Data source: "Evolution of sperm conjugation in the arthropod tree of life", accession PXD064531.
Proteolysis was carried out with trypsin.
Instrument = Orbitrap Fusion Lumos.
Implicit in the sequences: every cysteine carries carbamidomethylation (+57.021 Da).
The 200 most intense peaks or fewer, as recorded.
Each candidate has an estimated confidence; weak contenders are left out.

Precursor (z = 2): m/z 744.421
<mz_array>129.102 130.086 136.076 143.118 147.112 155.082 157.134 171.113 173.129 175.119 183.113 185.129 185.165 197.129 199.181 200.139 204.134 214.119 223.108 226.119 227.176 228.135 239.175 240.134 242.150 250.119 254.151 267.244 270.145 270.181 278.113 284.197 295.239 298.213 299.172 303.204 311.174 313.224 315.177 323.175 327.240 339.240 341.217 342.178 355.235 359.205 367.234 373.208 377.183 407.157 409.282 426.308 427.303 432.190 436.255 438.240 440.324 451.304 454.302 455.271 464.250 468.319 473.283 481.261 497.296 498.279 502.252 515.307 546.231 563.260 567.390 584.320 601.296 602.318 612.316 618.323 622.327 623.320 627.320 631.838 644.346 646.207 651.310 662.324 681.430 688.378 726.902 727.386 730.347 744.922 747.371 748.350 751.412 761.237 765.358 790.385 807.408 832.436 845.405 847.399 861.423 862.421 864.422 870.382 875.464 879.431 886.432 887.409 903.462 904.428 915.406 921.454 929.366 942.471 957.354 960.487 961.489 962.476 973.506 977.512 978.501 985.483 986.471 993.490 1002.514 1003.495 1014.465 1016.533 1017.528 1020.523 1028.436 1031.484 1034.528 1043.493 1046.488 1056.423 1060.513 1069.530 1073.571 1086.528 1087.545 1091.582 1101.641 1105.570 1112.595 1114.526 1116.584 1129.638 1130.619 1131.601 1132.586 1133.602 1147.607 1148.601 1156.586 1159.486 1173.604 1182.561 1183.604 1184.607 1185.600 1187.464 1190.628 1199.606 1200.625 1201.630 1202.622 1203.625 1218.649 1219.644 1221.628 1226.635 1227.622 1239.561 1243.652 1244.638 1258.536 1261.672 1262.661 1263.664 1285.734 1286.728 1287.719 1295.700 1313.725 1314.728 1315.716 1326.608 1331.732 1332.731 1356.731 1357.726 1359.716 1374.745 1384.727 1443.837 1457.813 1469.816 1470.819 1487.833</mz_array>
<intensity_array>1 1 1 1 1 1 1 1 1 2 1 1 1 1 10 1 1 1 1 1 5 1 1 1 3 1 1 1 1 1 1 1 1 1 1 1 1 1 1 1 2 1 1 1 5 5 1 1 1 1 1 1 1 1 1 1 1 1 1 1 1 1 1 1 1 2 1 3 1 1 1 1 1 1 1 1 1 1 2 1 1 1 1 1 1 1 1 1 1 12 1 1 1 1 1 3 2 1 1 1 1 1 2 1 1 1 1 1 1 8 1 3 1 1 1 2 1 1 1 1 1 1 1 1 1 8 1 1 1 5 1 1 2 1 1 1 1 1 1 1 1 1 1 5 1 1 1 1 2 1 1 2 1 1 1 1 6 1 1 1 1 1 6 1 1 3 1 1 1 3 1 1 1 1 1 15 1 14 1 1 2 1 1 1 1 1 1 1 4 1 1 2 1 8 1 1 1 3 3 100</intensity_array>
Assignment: IIAGIVNYERPSR
Confidence: secure, 99%
Modifications: none
Bonds covered: 11 of 12
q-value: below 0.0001
Source protein: Peptidase S1 domain-containing protein (g.13647, A0A1B6EV87)
Protein positions: 89-101
Precursor neutral mass: 1486.827 Da
Stretches of unproven order: P11-S12
Fragment annotation: Imm-Y (136.08) | int GI-28 (143.12) | int IA-28 (157.13) | int GI (171.11) | y1 (175.12) | int IA (185.13) | a2 (199.18) | int VN (214.12) | b2 (227.18) | int IAG (242.15) | int NY-28 (250.12) | int GIV (270.18) | int NY (278.11) | b3 (298.21) | a4 (327.24) | int AGIV (341.22) | y3-17 (342.18) | b4 (355.24) | y3 (359.21) | int VNY (377.18) | int NYE (407.16) | a5 (440.32) | b5 (468.32) | y4-18 (497.30) | y4-17 (498.28) | y8-17^2 (502.25) | y4 (515.31) | int NYER (563.26) | b6 (567.39) | y11-18^2 (622.33) | y5-17 (627.32) | y5 (644.35) | b7 (681.43) | y6-17 (790.39) | y6 (807.41) | y7-17 (904.43) | y7 (921.45) | y8-18 (1002.51) | y8-17 (1003.50) | y8 (1020.52) | a10 (1101.64) | y9-17 (1116.58) | b10 (1129.64) | y9 (1133.60) | y10-17 (1173.60) | y10 (1190.63) | y11-18 (1243.65) | y11-17 (1244.64) | y11 (1261.67) | a12 (1285.73) | a12 13C (1286.73) | b12 (1313.73) | b12 13C (1314.73) | y12-18 (1356.73) | y12-17 (1357.73) | y12 (1374.75) | precursor (1487.83)